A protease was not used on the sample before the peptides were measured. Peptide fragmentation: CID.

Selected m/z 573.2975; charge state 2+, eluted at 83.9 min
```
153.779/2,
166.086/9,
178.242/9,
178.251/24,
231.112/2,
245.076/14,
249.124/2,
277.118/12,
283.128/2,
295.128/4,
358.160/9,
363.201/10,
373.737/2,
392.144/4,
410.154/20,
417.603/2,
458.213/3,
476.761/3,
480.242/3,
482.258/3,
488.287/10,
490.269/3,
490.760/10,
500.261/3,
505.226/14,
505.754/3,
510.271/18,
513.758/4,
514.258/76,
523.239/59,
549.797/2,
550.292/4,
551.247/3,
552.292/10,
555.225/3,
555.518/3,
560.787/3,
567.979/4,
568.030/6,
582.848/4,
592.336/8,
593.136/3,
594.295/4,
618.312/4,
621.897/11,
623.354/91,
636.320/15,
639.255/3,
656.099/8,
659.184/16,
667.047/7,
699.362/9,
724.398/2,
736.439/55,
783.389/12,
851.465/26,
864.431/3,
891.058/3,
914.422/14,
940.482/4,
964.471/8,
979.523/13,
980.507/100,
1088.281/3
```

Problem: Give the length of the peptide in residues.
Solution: A total of 9 residues.

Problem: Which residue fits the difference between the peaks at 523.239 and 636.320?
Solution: The distance between the peaks is 113.081, which fits the residue mass of leucine or isoleucine (L/I), 113.084.

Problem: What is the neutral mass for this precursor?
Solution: The neutral mass is 1144.580 Da, from (m/z − 1.00728) × 2.

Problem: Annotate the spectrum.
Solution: y1 +F at 166.086 | y2 +E at 295.128 | y3 +D at 410.154 | y4 +L at 523.239 | y5 +I at 636.320 | y6 +F at 783.389 | b3 +KAY at 363.201 | b4 +F at 510.271 | b5 +I at 623.354 | b6 +L at 736.439 | b7 +D at 851.465 | b8 +E at 980.507 | b8²⁺ at 490.760 | y2-H2O at 277.118 | y3-H2O at 392.144 | y4-H2O at 505.226 | y5-H2O at 618.312 | int. DE at 245.076 | int. LDE at 358.160

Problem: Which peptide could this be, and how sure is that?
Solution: KAYFILDEF - secure